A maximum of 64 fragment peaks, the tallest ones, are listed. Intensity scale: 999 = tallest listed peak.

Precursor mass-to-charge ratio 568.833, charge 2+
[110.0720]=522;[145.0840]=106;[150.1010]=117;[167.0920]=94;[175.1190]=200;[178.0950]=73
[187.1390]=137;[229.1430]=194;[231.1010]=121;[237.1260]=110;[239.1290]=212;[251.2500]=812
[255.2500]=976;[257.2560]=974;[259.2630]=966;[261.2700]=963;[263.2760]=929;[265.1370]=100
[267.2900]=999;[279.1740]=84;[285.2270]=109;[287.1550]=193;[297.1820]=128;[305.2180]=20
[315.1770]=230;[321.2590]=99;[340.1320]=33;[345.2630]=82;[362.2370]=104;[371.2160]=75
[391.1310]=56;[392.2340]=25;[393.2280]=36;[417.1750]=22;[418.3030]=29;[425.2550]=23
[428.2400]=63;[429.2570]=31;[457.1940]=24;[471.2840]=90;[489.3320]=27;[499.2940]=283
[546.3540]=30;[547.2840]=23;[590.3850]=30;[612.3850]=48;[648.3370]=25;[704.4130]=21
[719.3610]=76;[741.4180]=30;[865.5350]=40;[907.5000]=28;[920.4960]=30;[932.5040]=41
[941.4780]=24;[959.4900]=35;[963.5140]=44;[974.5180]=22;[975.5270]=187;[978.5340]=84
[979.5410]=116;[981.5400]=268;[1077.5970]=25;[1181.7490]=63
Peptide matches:
* [TMTpro]-IATIGSDR (confidence 0.90)
Modifications: a TMTpro tag on the N-terminus
Chemical formula: C42[13C]7H86N12[15N]2O16
Monoisotopic mass: 1135.6522 Da
Intensity explained: 5%
Bonds covered: 4 of 7
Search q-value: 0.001
Neutral mass: 1135.651 Da
Stretches of unproven order: I4-D7
Annotation: 175.12 = y1, 265.14 = y5-H2O++, 417.18 = y4-NH3, 418.30 = b1, 489.33 = b2, 547.28 = y5, 590.39 = b3, 648.34 = y6, 719.36 = y7

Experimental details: The sample derives from Cricetulus griseus. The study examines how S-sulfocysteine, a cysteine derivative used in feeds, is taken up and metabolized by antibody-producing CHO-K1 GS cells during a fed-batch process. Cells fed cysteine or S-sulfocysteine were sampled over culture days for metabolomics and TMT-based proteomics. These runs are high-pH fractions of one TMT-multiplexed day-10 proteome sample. Recorded for this sample: run type: fraction series; strain: CHO-K1 GS; material: cells; extract: tryptic peptides, high pH reversed-phase fraction; fraction: fraction 2. Digestion of the proteins employed trypsin. What were the spectra measured on? timsTOF Pro.